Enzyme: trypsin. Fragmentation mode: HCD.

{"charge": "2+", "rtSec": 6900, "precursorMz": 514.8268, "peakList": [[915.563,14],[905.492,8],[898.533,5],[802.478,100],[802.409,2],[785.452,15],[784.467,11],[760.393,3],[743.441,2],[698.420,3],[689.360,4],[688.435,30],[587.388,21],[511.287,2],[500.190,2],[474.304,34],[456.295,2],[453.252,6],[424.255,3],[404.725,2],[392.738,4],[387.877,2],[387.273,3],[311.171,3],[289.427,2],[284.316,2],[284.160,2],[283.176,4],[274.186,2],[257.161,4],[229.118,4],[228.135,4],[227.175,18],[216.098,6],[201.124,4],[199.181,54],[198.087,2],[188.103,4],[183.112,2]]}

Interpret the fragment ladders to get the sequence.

The precursor at m/z 514.8268, charge 2+, has a neutral mass of 1027.639 Da.

The y ladder begins at 19.018 (water plus a proton) and is read from the C-terminus:
y2 274.186: +255.168 = possibly R + V
y3 387.273: +113.087 = L/I
y4 474.304: +87.031 = S
y5 587.388: +113.084 = L/I
y6 688.435: +101.047 = T
y7 802.478: +114.043 = N
y8 915.563: +113.085 = L/I
Last y ion to whole peptide (MH+): 113.08 = L/I

What the steps support is LLNTLSL[gap 255.168]; they leave the rest open. Each L may be isoleucine.

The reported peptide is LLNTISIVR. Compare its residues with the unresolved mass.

255.168 = VR (calculated 255.170)
The whole peptide comes to 1027.639 Da, against 1027.639 measured.

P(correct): 99%
Fragment annotation: 183.11 internal IS-H2O, 188.10 internal NT-CO, 198.09 internal NT-H2O, 199.18 a2, 201.12 internal IS, 216.10 internal NT, 227.18 b2, 228.14 internal LN, 257.16 y2-NH3, 274.19 y2, 387.27 y3, 392.74 y7-H2O++, 424.26 b4-H2O, 456.30 y4-H2O, 474.30 y4, 587.39 y5, 688.44 y6, 784.47 y7-H2O, 785.45 y7-NH3, 802.48 y7, 898.53 y8-NH3, 915.56 y8